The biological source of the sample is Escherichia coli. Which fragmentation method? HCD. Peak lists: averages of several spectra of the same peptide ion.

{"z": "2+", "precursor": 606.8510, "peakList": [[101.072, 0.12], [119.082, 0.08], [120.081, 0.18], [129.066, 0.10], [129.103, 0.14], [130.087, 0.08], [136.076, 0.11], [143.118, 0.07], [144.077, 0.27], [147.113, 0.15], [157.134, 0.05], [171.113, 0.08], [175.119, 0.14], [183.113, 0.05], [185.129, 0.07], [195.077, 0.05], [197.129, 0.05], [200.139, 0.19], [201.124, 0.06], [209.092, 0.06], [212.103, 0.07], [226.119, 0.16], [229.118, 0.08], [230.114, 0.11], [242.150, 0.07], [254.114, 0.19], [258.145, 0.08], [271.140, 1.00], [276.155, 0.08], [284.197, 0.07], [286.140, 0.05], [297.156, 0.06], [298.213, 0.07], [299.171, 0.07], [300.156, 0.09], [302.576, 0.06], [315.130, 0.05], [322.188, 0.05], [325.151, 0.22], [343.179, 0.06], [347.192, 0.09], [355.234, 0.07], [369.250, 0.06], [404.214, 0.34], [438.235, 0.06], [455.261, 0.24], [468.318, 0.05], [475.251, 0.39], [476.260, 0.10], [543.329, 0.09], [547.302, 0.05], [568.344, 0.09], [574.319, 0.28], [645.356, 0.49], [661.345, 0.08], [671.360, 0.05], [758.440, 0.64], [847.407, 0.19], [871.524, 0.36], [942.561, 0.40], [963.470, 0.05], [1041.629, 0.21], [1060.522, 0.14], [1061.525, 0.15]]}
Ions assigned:
101.072,imm(Q)
129.066,int AG
129.103,y1-H2O
130.087,y1-NH3
143.118,int VA-CO
144.077,a1
147.113,y1
157.134,int AI-CO
171.113,int VA
185.129,int AI
242.150,int AVA
254.114,b2-NH3
258.145,y2-H2O
271.140,b2
276.155,y2
284.197,int VAI
298.213,int AIL
299.171,int AVAG
325.151,b3-NH3
347.192,y3
355.234,int LAVA
369.250,int AILA
404.214,y4
438.235,b4-NH3
455.261,b4
475.251,y5
476.260,y5+i
568.344,b5
574.319,y6
645.356,y7
758.440,y8
871.524,y9
942.561,y10
1041.629,y11
ID: (+43.01)-QVAILAVAGAEK - secure
Modified residues: carbamylation on the N-terminus
Elemental formula: C53H93N15O17
Monoisotopic mass: 1211.6874 Da
Order not shown by the fragments: none